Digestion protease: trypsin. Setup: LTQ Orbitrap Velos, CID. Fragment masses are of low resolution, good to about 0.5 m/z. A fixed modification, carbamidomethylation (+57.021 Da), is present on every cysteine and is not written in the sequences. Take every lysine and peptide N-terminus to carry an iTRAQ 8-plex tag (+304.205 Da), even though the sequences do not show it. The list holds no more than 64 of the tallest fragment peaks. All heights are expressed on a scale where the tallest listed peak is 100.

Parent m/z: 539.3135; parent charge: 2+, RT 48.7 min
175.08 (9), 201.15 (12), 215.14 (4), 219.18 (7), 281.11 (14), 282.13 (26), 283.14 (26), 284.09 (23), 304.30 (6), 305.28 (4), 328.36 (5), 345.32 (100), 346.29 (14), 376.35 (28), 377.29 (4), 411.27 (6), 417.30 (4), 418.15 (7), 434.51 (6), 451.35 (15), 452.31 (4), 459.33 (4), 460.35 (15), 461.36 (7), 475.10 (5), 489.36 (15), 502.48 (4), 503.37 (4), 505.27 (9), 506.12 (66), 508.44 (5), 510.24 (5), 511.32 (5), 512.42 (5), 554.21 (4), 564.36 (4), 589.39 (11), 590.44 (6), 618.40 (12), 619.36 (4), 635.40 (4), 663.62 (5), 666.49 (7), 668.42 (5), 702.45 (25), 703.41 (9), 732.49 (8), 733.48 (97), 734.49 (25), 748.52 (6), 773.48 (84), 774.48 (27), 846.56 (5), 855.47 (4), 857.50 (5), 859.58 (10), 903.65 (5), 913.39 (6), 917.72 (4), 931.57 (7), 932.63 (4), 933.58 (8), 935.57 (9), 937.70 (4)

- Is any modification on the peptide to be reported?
  Negative.

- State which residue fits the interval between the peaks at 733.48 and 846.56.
  The gap amounts to 113.08; the matching residue is leucine or isoleucine (L/I) at residue mass 113.08.

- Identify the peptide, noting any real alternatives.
  ALEDLGR
Match confidence: 99%
Could also be: -

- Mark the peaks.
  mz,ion
175.08,y1
215.14,y2-17
328.36,y3-17
345.32,y3
376.35,b1
377.29,b1 13C
460.35,y4
489.36,b2
589.39,y5
618.40,b3
619.36,b3 13C
702.45,y6
703.41,y6 13C
733.48,b4
734.49,b4 13C
846.56,b5
903.65,b6

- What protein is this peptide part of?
  Long-chain-fatty-acid--CoA ligase 1 (Acsl1, P18163, Rattus norvegicus), residues 251 to 257.

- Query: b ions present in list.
  b1, b2, b3, b4, b5 and b6.

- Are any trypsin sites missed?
  Missed sites: 0.

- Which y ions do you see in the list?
  y1, y3, y4, y5 and y6.